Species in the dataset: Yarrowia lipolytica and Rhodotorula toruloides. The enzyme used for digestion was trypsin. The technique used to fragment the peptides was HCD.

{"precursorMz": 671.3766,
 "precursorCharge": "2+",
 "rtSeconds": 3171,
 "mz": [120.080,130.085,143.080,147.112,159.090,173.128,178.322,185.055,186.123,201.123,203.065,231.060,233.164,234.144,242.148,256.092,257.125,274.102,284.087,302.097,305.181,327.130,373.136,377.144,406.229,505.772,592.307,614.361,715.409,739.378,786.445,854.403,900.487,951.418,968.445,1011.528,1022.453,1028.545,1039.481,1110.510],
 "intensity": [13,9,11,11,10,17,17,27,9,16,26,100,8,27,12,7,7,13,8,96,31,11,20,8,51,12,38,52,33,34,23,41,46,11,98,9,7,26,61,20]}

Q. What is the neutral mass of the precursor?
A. 1340.739 Da. Working: subtract the proton mass 1.00728 from the m/z, then multiply by 2.

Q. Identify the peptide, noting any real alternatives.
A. SLLQNATPLQTR [almost certain]

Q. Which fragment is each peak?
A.
| m/z | ion |
|---|---|
| 614.36 | y5 |
| 900.49 | y8 |
| 715.41 | y6 |
| 1028.55 | y9 |
| 786.45 | y7 |
| 173.13 | a2 |
| 201.12 | b2 |
| 505.77 | y9-H2O++ |
| 1011.53 | y9-NH3 |